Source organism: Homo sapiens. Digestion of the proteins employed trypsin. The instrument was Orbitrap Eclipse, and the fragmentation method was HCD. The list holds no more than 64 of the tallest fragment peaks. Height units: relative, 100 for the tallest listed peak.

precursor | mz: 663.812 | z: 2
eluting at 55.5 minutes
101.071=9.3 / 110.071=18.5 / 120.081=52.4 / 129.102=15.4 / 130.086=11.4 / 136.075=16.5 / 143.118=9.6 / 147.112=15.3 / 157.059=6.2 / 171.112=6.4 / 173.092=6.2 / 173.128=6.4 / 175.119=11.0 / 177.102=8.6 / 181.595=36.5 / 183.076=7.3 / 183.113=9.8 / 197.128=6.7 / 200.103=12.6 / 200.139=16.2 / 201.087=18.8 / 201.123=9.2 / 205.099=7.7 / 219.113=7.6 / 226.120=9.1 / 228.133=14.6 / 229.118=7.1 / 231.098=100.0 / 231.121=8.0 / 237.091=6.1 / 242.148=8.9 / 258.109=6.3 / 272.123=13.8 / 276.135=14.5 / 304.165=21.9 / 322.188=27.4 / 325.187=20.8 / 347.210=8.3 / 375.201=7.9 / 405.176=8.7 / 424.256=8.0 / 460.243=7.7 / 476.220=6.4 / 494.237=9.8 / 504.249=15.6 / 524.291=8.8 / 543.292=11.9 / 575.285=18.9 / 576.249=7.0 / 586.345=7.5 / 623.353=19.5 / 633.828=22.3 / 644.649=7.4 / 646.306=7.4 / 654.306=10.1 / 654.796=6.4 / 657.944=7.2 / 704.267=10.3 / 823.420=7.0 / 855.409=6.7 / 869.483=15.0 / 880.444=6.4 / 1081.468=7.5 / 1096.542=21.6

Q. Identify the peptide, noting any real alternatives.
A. AQPVQVAEGSEPD
Assignment confidence: 99%

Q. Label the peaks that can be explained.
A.
101.071 imm Q
183.076 b2-NH3
200.103 b2
231.098 y2
258.109 int AEG
325.187 int QPV
424.256 int PVQV
524.291 b5
623.353 b6
654.796 parent-H2O++
704.267 y7
823.420 b8
880.444 b9
1096.542 b11

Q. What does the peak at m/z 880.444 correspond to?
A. The identity of the m/z 880.444 peak is b9: the first 9 residues (AQPVQVAEG), charge 1+.

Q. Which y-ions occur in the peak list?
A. y2 and y7.